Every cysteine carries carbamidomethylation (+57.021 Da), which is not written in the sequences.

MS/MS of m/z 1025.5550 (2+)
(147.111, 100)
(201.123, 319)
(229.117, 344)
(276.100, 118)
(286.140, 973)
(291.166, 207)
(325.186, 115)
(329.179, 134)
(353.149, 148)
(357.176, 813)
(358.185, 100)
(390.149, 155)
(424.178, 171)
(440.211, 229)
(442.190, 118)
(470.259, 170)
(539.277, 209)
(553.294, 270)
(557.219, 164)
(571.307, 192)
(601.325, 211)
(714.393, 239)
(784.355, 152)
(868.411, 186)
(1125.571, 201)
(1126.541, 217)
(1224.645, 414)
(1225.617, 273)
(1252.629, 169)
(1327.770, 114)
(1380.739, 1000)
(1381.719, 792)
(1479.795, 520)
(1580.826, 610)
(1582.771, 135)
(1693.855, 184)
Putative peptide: DLGALTVGVVTRPFGFEGSK
Confidence in the match: 0.99
Other possibilities: nothing close
PTMs: none | Molecular formula: C93H148N24O28 | Backbone bonds with an ion: 11 of 19 | Source protein: Cell division protein FtsZ (ftsZ, A0A0H2UR32) | Protein positions: 124-143 | Taxon: Streptococcus pneumoniae | Precursor neutral mass: 2049.095 Da | Stretches of unproven order: D1-L2, G8-V9, T11-R12, P13-E17, G18-S19
Annotation: y1 at 147.11, a2 at 201.12, b2 at 229.12, b3 at 286.14, y3 at 291.17, a4 at 329.18, b4 at 357.18, b5 at 470.26, b6-H2O at 553.29, b6 at 571.31, y8 at 868.41, y10 at 1125.57, y11 at 1224.65, y13 at 1380.74, y14 at 1479.80, y15 at 1580.83

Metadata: The sample is from Streptococcus pneumoniae TIGR4. The study checks for ribosomal protein bL27 and its N-terminal processing in purified 70S ribosomes of Streptococcus pneumoniae. Ribosomes from wild-type TIGR4 are compared with those from a TIGR4 mutant lacking the Prp protease, one run each. Sample details: strain: TIGR4; material: purified 70S ribosome; extract: in-gel trypsin digest, three gel slices. The proteins underwent trypsin digestion. For these measurements the instrument was Q Exactive HF.